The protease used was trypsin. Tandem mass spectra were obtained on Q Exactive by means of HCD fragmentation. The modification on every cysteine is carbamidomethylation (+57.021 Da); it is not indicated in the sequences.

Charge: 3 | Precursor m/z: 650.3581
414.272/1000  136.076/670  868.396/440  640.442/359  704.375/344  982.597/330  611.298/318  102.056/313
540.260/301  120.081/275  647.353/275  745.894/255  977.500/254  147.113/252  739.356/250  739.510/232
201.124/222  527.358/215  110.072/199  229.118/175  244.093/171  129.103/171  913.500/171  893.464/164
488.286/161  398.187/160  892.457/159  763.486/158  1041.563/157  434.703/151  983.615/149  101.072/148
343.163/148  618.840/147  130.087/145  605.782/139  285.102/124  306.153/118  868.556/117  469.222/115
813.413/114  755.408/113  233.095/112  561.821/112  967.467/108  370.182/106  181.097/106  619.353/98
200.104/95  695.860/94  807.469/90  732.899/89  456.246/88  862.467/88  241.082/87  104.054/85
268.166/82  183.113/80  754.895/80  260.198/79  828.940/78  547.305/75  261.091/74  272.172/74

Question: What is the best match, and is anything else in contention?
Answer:
1. M(+15.99)HIAAAQEVNEVLLPGLK, 99%

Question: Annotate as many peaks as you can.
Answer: 414.272 is y4+; 868.396 is b8+; 640.442 is y6+; 982.597 is y9+; 611.298 is b6+; 102.056 is imm(E); 540.260 is b5+; 147.113 is y1+; 739.356 is b7+; 739.510 is y7+; 201.124 is internal EV-CO; 527.358 is y5+; 110.072 is imm(H); 229.118 is internal EV; 244.093 is internal NE; 129.103 is y1-H2O+; 893.464 is b17-NH3++; 398.187 is b3+; 434.703 is b8++; 101.072 is imm(Q); 343.163 is internal EVN; 130.087 is y1-NH3+; 605.782 is b11++; 285.102 is b2+; 306.153 is b6++; 868.556 is y8+; 469.222 is b4+; 967.467 is b9+; 370.182 is b7++; 200.104 is internal AQ; 456.246 is internal NEVL; 104.054 is imm(M); 268.166 is internal LPG; 260.198 is y2+